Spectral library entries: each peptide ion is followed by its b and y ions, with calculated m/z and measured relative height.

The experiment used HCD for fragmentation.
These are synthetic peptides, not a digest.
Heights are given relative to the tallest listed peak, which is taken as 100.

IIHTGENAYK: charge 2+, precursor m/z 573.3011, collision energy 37
147.113 46 y1
227.175 7 b2
310.176 43 y2
364.234 43 b3
381.213 15 y3
383.198 1 b7(2+)
460.217 80 y8(2+)
465.282 5 b4
495.256 17 y4
516.759 7 y9(2+)
522.303 1 b5
624.299 6 y5
651.346 7 b6
681.320 56 y6
765.389 18 b7
782.368 100 y7
836.426 17 b8
919.427 57 y8
1032.511 4 y9

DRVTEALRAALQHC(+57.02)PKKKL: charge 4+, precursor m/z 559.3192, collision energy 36
132.102 18 y1
260.197 20 y2
272.135 3 b2
307.223 5 y5(2+)
387.239 10 y6(2+)
388.292 12 y3
455.768 7 y7(2+)
471.262 5 b8(2+)
472.251 3 b4
487.936 20 b13(3+)
506.780 3 b9(2+)
516.387 3 y4
521.649 5 y13(3+)
541.279 20 b14(3+)
542.299 18 b10(2+)
545.328 7 y14(3+)
598.841 32 b11(2+)
601.294 8 b5
613.440 30 y5
616.328 13 b16(3+)
622.024 3 y16(3+)
647.377 3 y11(2+)
659.027 27 b17(3+)
662.870 100 b12(2+)
672.331 3 b6
701.725 8 b18(3+)
731.400 33 b13(2+)
773.470 7 y6
811.415 8 b14(2+)
910.529 2 y7
923.989 5 b16(2+)

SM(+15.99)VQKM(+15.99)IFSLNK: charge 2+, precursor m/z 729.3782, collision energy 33
147.113 42 y1
235.075 100 b2
261.156 79 y2
334.143 30 b3
369.170 5 b6(2+)
374.240 18 y3
461.272 50 y4
462.202 15 b4
562.810 4 y9(2+)
590.297 13 b5
608.340 40 y5
612.344 23 y10(2+)
685.862 7 y11(2+)
721.424 15 y6
737.332 13 b6
850.416 27 b7
868.460 20 y7
996.555 26 y8
1084.517 12 b9
1124.613 19 y9
1197.601 6 b10
1223.682 10 y10

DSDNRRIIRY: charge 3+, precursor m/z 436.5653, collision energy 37
182.081 67 y1
203.066 36 b2
338.182 64 y2
360.729 28 y5(2+)
372.673 31 b6(2+)
429.215 10 b7(2+)
451.266 100 y3
495.801 5 y7(2+)
553.315 5 y8(2+)
564.350 62 y4

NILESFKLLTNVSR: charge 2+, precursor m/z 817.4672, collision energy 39
175.119 3 y1
228.134 72 b2
262.151 3 y2
475.262 4 y4
576.310 11 y5
689.394 63 y6
760.446 3 y13(2+)
802.478 100 y7
832.456 5 b7
930.573 14 y8
1077.641 8 y9
1164.674 13 y10
1293.716 9 y11
1406.800 27 y12

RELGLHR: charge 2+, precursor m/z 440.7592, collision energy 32
175.119 100 y1
286.151 5 b2
312.178 6 y2
353.703 9 b6(2+)
362.709 5 y6(2+)
456.257 5 b4
482.283 8 y4
569.341 32 b5
595.367 23 y5
706.399 45 b6
724.410 26 y6

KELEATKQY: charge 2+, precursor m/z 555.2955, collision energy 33
182.081 26 y1
258.145 23 b2
310.140 40 y2
371.229 23 b3
400.729 11 b7(2+)
438.235 34 y3
464.759 62 b8(2+)
500.271 17 b4
539.282 21 y4
571.309 28 b5
610.320 28 y5
672.356 55 b6
739.362 19 y6
800.451 100 b7
852.446 38 y7
928.510 4 b8
981.489 26 y8

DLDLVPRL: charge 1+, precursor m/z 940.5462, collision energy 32
229.118 4 b2
344.145 38 b3
385.256 24 y3
457.229 21 b4
484.324 16 y4
597.408 100 y5
712.435 9 y6
809.452 5 b7
825.519 46 y7

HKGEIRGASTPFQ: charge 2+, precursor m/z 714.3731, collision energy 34
147.076 51 y1
266.161 30 b2
294.145 23 y2
391.198 30 y3
452.225 6 b4
468.754 3 b9(2+)
492.245 4 y4
519.278 14 b10(2+)
567.804 10 b11(2+)
641.339 15 b12(2+)
645.844 6 y12(2+)
721.410 5 b6
849.469 4 b8
863.437 4 y8
936.501 4 b9
976.521 18 y9
1037.549 16 b10
1105.564 6 y10
1162.585 100 y11
1281.670 12 b12
1290.680 30 y12